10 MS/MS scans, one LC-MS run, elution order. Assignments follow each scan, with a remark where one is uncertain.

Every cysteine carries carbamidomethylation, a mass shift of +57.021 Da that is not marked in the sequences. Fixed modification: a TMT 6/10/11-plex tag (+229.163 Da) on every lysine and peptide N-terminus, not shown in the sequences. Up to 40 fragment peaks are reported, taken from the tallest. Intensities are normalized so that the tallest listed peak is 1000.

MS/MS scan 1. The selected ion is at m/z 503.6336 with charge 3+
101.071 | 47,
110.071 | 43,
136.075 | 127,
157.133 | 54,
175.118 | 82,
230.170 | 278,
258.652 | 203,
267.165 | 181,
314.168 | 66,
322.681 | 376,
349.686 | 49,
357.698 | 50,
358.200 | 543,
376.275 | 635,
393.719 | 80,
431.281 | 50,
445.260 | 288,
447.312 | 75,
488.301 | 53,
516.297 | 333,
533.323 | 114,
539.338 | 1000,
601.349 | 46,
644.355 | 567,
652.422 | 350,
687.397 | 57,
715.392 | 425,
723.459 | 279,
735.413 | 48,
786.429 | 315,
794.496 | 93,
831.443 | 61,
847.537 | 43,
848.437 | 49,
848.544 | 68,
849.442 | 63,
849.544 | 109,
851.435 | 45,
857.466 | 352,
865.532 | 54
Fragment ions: 376.275: y1; 539.338: y2; 652.422: y3; 723.459: y4; 794.496: y5; 865.532: y6; 445.260: b2; 516.297: b3; 644.355: b4; 715.392: b5; 786.429: b6; 857.466: b7; 488.301: a3; 687.397: a5; 101.071: imm. Q; 136.075: imm. Y; 230.170: tag ion
Putative peptide: TNAQAAALYK (prob. 99%)
Mods: only the fixed ones
Error: +1.7 ppm
Bonds covered: 8 of 9
Source protein: Gelsolin-like domain-containing protein (CAPG, A0ABI7W0S4)
Residues whose order the peaks leave open: T1-N2

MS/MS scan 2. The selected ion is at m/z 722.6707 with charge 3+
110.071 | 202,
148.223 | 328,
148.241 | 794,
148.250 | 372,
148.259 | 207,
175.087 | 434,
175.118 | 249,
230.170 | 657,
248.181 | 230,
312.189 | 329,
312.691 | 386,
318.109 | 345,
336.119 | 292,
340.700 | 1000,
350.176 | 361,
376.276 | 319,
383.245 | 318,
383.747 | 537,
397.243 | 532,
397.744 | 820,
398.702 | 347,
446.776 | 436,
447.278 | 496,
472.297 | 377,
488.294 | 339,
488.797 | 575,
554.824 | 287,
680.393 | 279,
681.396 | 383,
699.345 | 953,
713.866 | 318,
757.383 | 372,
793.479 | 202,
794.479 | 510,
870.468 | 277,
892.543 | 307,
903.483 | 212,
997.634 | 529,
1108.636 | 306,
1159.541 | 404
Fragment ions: 175.118: y1; 699.345: b4; 350.176: b4++; 398.702: b5++; 757.383: y7-CH4SO; 870.468: y8-CH4SO; 1159.541: y10-CH4SO; 110.071: imm. H; 230.170: tag ion
Putative peptide: HSMNPFCEIAM[+15.9949]EEAVR (prob. 60%); else anything else (prob. 40%)

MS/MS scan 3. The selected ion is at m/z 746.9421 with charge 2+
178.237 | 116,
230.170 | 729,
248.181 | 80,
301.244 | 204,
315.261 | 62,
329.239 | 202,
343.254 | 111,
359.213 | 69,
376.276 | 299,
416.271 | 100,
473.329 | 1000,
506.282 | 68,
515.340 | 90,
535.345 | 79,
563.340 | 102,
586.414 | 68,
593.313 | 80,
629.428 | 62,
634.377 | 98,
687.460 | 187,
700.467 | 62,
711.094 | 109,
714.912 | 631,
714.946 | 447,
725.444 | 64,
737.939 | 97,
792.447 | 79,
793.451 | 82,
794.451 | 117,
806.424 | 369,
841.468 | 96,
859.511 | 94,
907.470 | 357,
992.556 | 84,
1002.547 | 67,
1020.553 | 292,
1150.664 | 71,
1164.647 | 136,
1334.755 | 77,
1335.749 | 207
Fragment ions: 376.276: y1; 473.329: y2; 586.414: y3; 687.460: y4; 859.511: y6; 1164.647: y9; 329.239: b1; 416.271: b2; 563.340: b3; 634.377: b4; 806.424: b6; 907.470: b7; 1020.553: b8; 1002.547: b8-H2O; 301.244: a1; 535.345: a3; 992.556: a8; 737.939: precursor-H2O++; 230.170: tag ion
Putative peptide: VSFAGDTIPK (prob. 99%)
Mods: only the fixed ones
Error: -0.4 ppm
Bonds covered: 8 of 9
Source protein: Calponin-homology (CH) domain-containing protein (FLNB, A0ABI7YC43)
Residues whose order the peaks leave open: G5-D6

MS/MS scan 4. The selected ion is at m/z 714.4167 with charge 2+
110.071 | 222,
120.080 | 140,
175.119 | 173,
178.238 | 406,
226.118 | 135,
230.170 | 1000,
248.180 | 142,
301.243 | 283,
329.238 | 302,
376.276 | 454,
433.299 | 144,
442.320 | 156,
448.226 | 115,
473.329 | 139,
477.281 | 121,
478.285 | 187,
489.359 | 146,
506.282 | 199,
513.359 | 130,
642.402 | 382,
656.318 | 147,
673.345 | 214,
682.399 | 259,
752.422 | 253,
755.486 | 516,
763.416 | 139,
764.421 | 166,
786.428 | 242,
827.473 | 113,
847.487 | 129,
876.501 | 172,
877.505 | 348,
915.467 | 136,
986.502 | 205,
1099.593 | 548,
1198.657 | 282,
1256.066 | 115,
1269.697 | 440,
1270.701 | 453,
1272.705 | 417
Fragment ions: 175.119: y1; 673.345: y5; 786.428: y6; 915.467: y7; 986.502: y8; 1099.593: y9; 329.238: b1; 442.320: b2; 513.359: b3; 642.402: b4; 755.486: b5; 656.318: y5-NH3; 301.243: a1; 230.170: tag ion
Putative peptide: VLAELPQCLR (prob. 99%)
Mods: only the fixed ones
Error: +1.4 ppm
Bonds covered: 6 of 9
Source protein: RAB34, member RAS oncogene family (ALKBH5, A0ABI7ZAW1)
Residues whose order the peaks leave open: P6-L9

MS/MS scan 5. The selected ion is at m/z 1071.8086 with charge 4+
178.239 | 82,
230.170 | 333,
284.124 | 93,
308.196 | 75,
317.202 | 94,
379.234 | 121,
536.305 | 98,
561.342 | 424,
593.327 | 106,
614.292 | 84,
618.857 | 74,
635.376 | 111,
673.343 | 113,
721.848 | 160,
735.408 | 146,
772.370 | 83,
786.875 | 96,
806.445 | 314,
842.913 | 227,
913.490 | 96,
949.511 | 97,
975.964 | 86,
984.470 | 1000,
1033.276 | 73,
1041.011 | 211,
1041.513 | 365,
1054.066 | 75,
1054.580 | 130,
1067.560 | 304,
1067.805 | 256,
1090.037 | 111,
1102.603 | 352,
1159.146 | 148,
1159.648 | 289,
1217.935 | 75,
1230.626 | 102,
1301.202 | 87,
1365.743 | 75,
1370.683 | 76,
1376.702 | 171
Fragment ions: 536.305: y2; 635.376: y3; 561.342: y5++; 618.857: y6++; 1365.743: y7; 806.445: y9++; 913.490: y11++; 1102.603: y15++; 735.408: y15+++; 1159.146: y16++; 317.202: b1; 614.292: b3; 721.848: b10++; 842.913: b12++; 984.470: b15++; 1041.011: b16++; 975.964: b15-NH3++; 1067.560: precursor-NH3++++; 284.124: internal PAD; 308.196: internal LPP; 379.234: internal PPLA; 593.327: internal PPLAVD; 230.170: tag ion; 1041.513: b16++ 13C; 1067.805: precursor-NH3++++ 13C; 1159.648: y16++ 13C
Putative peptide: SHCISEVERDELPADLPPLAVDFVEDKEVCK (prob. 90%)
Mods: only the fixed ones
Error: -0.2 ppm
Bonds covered: 13 of 30
Source protein: Albumin (ALB, P49064)
Residues whose order the peaks leave open: H2-C3, I4-D10, E11-L12, P13-D15, P17-A20, V21-D22, F23-V24, K27-E28, C30-K31

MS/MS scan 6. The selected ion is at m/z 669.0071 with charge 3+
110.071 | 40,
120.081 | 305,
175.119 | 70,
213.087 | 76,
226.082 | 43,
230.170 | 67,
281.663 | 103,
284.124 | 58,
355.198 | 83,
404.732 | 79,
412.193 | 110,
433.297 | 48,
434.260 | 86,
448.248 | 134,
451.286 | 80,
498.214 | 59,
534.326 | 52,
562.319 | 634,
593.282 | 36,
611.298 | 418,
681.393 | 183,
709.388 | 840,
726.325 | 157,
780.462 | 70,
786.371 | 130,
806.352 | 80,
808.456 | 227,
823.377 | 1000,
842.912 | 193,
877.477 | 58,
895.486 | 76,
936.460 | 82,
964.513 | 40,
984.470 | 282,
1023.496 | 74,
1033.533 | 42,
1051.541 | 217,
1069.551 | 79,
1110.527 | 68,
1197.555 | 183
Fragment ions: 175.119: y1; 498.214: y3; 611.298: y4; 726.325: y5; 823.377: y6; 412.193: y6++; 936.460: y7; 1023.496: y8; 1110.527: y9; 1197.555: y10; 434.260: b2; 562.319: b3; 709.388: b4; 808.456: b5; 895.486: b6; 1069.551: b8; 806.352: y6-NH3; 877.477: b6-H2O; 964.513: b7-H2O; 1051.541: b8-H2O; 534.326: a3; 681.393: a4; 780.462: a5; 213.087: internal PD; 120.081: imm. F; 230.170: tag ion
Putative peptide: GFQFVSSSLPDICYR (prob. 99%)
Mods: only the fixed ones
Error: +0.8 ppm
Bonds covered: 12 of 14
Source protein: CCHC-type domain-containing protein (CNBP, A0ABI7WW37)
Residues whose order the peaks leave open: G1-F2, C13-Y14

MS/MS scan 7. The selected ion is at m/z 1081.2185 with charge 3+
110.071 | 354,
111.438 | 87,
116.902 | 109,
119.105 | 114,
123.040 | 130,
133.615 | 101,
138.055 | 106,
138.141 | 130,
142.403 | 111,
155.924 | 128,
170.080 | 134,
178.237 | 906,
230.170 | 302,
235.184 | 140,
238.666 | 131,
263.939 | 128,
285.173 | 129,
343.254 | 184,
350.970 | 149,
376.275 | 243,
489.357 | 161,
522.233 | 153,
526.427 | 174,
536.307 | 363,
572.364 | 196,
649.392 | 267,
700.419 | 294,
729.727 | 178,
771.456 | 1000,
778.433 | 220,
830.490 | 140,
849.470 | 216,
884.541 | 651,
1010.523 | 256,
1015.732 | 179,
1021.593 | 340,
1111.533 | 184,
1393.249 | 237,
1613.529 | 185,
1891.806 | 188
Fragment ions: 376.275: y1; 536.307: y2; 649.392: y3; 778.433: y4; 849.470: y5; 343.254: b1; 572.364: b4; 700.419: b5; 771.456: b6; 884.541: b7; 1021.593: b8; 522.233: internal PGYGF; 110.071: imm. H; 230.170: tag ion
Putative peptide: ISAAQAIHPGYGFLSENMEFAELCK (prob. 90%)
Mods: only the fixed ones
Error: -0.5 ppm
Bonds covered: 11 of 24
Source protein: Methylcrotonoyl-CoA carboxylase 1 (MCCC1, A0ABI7YYC7)
Residues whose order the peaks leave open: S2-A4, P9-F20

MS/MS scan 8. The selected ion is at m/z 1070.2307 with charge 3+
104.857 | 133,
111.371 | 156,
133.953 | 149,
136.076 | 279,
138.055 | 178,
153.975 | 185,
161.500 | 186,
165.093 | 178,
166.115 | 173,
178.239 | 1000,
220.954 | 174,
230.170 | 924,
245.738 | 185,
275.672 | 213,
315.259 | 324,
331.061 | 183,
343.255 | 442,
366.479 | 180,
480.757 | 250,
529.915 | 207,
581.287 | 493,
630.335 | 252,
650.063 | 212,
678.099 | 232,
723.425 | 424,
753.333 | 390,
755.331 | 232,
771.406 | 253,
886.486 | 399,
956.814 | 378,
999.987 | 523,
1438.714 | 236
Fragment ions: 581.287: y4; 753.333: y6; 343.255: b1; 723.425: b5; 886.486: b6; 315.259: a1; 136.076: imm. Y; 230.170: tag ion
Putative peptide: LPPGEYILVPSTFEPNKDGDFCVR (prob. 60%); else anything else (prob. 40%)

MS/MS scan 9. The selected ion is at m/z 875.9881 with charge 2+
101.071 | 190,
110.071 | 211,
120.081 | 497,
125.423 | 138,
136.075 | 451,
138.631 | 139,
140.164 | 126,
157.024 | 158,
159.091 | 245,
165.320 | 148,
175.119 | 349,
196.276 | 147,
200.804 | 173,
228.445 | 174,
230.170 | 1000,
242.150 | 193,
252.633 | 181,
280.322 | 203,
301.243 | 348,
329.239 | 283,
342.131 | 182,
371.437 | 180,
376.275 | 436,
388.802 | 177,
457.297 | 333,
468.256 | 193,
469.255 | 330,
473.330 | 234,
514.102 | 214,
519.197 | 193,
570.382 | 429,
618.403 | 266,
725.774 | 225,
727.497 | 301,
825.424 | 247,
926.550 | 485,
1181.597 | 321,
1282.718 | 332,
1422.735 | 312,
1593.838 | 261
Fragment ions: 175.119: y1; 469.255: y3; 825.424: y6; 1181.597: y9; 1422.735: y11; 329.239: b1; 457.297: b2; 570.382: b3; 926.550: b6; 1282.718: b9; 301.243: a1; 101.071: imm. Q; 120.081: imm. F; 230.170: tag ion
Putative peptide: VQLLQDLQDFFR (prob. 99%)
Mods: only the fixed ones
Error: -0.0 ppm
Bonds covered: 6 of 11
Residues whose order the peaks leave open: L4-D6, L7-D9

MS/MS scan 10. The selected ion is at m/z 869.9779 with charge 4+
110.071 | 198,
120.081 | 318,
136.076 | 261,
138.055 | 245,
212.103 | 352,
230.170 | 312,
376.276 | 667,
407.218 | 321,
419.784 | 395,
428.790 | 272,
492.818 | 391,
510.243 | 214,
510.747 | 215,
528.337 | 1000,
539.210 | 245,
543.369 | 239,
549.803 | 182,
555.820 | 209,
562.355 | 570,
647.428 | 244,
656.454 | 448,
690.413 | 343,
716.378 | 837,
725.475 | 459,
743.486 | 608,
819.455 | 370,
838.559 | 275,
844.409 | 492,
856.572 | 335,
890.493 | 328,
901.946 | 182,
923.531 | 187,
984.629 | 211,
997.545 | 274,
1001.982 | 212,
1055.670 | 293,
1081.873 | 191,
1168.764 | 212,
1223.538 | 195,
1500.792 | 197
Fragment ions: 376.276: y1; 562.355: y2; 690.413: y3; 819.455: y4; 890.493: y5; 543.369: b3; 656.454: b4; 743.486: b5; 856.572: b6; 984.629: b7; 1055.670: b8; 725.475: b5-H2O; 838.559: b6-H2O; 539.210: internal PNPDD; 230.170: tag ion
Putative peptide: TVLLSIQALLSAPNPDDPLANDVAEQWK (prob. 90%)
Mods: only the fixed ones
Error: -4.1 ppm
Bonds covered: 11 of 27
Source protein: Ubiquitin conjugating enzyme E2 N (UBE2N, A0ABI7ZMK5)
Residues whose order the peaks leave open: T1-L3, L9-V23

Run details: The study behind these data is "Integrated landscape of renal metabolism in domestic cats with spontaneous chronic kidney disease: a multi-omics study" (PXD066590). Species sampled: Felis catus. The sample: material: kidney medulla. Protease used: trypsin. Analysis was carried out on Orbitrap Fusion Lumos.